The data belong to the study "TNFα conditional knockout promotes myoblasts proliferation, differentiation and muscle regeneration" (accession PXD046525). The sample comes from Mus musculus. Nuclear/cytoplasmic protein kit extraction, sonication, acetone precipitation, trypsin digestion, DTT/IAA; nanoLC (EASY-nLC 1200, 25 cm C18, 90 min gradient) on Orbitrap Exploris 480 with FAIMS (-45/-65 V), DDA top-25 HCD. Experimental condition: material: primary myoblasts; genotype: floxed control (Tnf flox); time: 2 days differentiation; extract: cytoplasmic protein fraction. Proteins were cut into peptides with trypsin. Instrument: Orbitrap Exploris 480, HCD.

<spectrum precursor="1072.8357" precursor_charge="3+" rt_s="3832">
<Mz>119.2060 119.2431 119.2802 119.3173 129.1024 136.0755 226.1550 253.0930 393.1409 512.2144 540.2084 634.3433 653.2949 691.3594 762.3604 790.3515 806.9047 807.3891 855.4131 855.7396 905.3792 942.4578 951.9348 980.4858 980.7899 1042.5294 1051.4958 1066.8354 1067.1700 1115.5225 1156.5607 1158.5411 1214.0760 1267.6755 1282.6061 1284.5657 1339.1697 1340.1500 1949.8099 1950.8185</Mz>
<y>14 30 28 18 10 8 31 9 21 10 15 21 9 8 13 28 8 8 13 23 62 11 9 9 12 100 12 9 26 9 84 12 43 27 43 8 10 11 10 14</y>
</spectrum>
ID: YNDFLHDPLSLC[+57.0215]EAC[+57.0215]NPKPNAENAISAR - 0.90
Mods: carbamidomethylation on C12 and carbamidomethylation on C15 | Molecular formula: C137H210N40O46S2 | Calculated monoisotopic mass: 3215.4764 Da | Mass error: +2.7 ppm | Matched intensity: 74% | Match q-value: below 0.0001 | Source protein: Putative phospholipase B-like 2 (Plbd2, Q3TCN2) | Position in protein: 486-513 | Observed mass: 3215.485 Da | Residues whose order the peaks leave open: Y1-D3, P8-L9, S10-E13, A14-C15, P17-K18, P19-R28
Annotated peaks:
y10	1042.5294
y21++	1156.5607
b7	905.3792
y22++	1214.0760
y23++	1282.6061
internal PK	226.1550
b6	790.3515
y12	1267.6755
p-NH3+++	1067.1700
y12++	634.3433
b3	393.1409
b4	540.2084
b16 13C	1950.8185
a6	762.3604
y19++	1051.4958
a4	512.2144
b16	1949.8099
internal HD	253.0930
b5	653.2949
b9	1115.5225
p-H2O+++	1066.8354
b22-H2O++	1284.5657
y15++	806.9047
y13++	691.3594
imm Y	136.0755